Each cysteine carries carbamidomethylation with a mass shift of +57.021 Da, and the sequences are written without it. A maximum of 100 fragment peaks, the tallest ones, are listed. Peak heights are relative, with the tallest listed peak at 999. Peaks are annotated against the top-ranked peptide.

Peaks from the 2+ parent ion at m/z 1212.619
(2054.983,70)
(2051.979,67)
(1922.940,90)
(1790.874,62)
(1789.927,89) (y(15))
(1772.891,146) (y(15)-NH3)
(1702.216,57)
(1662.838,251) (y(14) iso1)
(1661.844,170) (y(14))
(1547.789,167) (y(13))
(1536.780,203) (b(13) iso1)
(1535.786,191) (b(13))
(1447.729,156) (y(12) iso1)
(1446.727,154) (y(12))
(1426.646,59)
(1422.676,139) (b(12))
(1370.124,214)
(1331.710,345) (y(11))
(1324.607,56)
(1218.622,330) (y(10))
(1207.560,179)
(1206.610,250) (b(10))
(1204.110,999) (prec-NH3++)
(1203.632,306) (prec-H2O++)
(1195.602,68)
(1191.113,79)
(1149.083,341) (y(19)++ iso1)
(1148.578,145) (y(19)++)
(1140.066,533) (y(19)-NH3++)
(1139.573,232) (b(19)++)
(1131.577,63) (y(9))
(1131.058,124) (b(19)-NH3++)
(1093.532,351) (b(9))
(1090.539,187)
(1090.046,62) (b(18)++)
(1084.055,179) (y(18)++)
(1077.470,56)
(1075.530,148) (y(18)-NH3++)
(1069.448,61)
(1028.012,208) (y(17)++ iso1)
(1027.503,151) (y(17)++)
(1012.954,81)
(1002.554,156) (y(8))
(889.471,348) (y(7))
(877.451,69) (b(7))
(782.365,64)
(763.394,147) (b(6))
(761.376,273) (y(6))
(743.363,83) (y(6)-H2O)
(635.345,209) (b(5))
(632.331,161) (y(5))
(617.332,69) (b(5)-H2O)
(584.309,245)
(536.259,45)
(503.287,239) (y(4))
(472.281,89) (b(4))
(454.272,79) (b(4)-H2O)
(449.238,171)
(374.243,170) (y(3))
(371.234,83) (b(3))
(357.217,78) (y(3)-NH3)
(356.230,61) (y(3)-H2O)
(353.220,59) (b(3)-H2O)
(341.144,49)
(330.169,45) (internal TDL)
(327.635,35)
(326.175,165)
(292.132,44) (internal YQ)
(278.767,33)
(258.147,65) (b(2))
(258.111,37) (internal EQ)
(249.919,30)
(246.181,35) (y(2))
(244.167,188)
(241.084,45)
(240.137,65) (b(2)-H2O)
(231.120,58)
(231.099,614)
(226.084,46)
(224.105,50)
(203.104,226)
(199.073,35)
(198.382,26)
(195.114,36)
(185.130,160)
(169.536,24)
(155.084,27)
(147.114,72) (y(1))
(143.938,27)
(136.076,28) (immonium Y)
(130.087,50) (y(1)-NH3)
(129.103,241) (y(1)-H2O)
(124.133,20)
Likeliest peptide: KELTYQNTDLSEIKEEEQVK, probability 0.99
Modified residues: none
Elemental formula: C104H170N26O40
Theoretical neutral mass: 2423.2068 Da
Share of listed intensity explained: 71%
Bonds covered: 19 of 19
Species: Homo sapiens
Measured neutral mass: 2423.223 Da
Order not fixed by the main ion series: none

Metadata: Derived from Homo sapiens. The digestion used trypsin. These are HCD spectra.